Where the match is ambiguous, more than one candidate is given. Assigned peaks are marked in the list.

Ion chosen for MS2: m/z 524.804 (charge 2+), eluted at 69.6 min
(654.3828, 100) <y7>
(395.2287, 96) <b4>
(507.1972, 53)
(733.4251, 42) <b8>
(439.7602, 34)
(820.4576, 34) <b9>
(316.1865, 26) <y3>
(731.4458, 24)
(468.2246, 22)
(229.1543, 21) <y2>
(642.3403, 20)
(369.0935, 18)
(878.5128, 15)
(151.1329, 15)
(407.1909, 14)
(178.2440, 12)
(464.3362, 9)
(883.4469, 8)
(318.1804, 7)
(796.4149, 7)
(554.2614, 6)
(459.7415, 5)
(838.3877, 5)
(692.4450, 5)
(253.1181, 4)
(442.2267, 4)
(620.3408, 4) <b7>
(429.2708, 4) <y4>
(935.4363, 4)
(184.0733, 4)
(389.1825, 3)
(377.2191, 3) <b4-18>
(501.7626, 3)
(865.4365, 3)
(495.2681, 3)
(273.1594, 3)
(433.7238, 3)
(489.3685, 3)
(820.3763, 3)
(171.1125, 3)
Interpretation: SPPLPGALSPL (confidence 0.90)
Modifications: none
Elemental formula: C49H81N11O14
Calculated mass: 1047.5964 Da
Explained intensity: 51%
Bond coverage: 4 of 10
From protein: Paxillin (PXN, P49023)
Observed mass: 1047.593 Da
Order taken from the database: S1-L4, P5-A7, P10-L11
Likely interfering peptide: LPFHFPGSF, charge 2, m/z 524.77; its peaks: 253.1181 y2, 407.1909 y4, 495.2681 b4, 554.2614 y5, 642.3403 b5, 796.4149 b7, 838.3877 y7, 883.4469 b8, 935.4363 y8

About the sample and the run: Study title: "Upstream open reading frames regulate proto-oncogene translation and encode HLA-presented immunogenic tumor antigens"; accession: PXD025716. Source organism: Homo sapiens. Conditions of this sample: material: CD34-enriched hematopoietic progenitor cells from mobilized blood; clinical group: benign (no hematological malignancy); extract: HLA class I peptides (W6/32 immunoaffinity); method: nano-LC-MS/MS, Orbitrap Fusion Lumos, CID, positive. Data were acquired on peptides that had not been treated with a protease. Fragmentation was done with CID.